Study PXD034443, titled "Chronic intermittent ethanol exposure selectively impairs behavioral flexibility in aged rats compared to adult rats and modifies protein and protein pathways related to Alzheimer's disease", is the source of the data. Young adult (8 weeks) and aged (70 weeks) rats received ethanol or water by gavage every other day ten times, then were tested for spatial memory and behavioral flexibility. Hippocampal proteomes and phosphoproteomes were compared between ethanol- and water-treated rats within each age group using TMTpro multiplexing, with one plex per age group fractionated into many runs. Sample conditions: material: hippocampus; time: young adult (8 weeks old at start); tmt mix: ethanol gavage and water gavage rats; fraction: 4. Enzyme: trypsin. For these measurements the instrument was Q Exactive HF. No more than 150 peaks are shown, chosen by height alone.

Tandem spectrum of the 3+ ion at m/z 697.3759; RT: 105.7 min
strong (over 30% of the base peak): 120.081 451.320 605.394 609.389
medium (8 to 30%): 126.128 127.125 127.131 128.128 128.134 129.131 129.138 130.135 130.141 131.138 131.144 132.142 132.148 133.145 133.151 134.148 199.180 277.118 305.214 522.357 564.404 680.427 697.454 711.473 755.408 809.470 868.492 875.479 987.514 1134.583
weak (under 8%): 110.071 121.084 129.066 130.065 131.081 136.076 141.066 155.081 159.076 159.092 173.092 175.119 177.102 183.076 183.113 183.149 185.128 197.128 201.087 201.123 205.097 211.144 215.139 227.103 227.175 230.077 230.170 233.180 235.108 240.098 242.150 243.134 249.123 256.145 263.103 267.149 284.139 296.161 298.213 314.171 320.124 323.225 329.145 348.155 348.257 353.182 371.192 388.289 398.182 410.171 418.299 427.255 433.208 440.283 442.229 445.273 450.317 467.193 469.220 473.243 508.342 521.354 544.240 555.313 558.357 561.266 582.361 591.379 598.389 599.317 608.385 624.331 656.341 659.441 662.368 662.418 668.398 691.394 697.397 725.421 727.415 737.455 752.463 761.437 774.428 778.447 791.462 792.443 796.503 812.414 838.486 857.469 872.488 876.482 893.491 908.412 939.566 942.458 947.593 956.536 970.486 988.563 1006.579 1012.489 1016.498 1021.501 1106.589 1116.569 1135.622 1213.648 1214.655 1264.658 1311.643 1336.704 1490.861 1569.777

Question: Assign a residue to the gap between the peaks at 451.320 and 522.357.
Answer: The step is 71.037; alanine (A) has residue mass 71.037 and matches it.

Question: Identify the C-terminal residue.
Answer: K, that is, lysine.

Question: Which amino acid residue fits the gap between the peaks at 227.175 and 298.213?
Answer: The gap is 71.038, which matches alanine (A), residue mass 71.037.

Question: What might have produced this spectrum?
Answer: LLAEQLGFDFFEASAK(+304.21)
How sure: 99%

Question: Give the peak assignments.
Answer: {"451.320": "y(1)", "522.357": "y(2)", "609.389": "y(3)", "680.427": "y(4)", "809.470": "y(5)", "956.536": "y(6)", "227.175": "b(2)", "298.213": "b(3)", "427.255": "b(4)", "555.313": "b(5)", "668.398": "b(6)", "725.421": "b(7)", "872.488": "b(8)", "987.514": "b(9)", "1134.583": "b(10)", "591.379": "y(3)-H2O", "662.418": "y(4)-H2O", "791.462": "y(5)-H2O", "792.443": "y(5)-NH3", "970.486": "b(9)-NH3", "1116.569": "b(10)-H2O", "199.180": "a(2)", "1106.589": "a(10)", "131.081": "int(AS-CO)", "141.066": "int(AS-H2O)", "159.076": "int(AS)", "173.092": "int(AE-CO)", "177.102": "int(GF-CO)", "183.076": "int(AE-H2O)", "185.128": "int(LA)", "201.087": "int(AE)", "205.097": "int(GF)", "235.108": "int(FD-CO)", "242.150": "int(QL)", "249.123": "int(FE-CO)", "263.103": "int(FD)", "277.118": "int(FE)", "296.161": "int(LAE-H2O)", "314.171": "int(LAE)", "320.124": "int(GFD)", "329.145": "int(AEQ)", "348.155": "int(FEA)", "353.182": "int(EQL-H2O)", "371.192": "int(EQL)", "410.171": "int(FDF)", "433.208": "int(LGFD)", "442.229": "int(LAEQ)", "467.193": "int(GFDF)", "120.081": "immonium F", "305.214": "tag ion", "126.128": "reporter", "127.125": "reporter", "127.131": "reporter", "128.128": "reporter", "128.134": "reporter", "129.131": "reporter", "129.138": "reporter", "130.135": "reporter", "130.141": "reporter", "131.138": "reporter", "131.144": "reporter", "132.142": "reporter", "132.148": "reporter", "133.145": "reporter", "133.151": "reporter", "134.148": "reporter", "121.084": "immonium F isotope"}

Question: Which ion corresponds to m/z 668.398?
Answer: At m/z 668.398 the ion is b(6), which denotes the first 6 residues (LLAEQL), charge 1+.

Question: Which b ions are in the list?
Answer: b2, b3, b4, b5, b6, b7, b8, b9 and b10.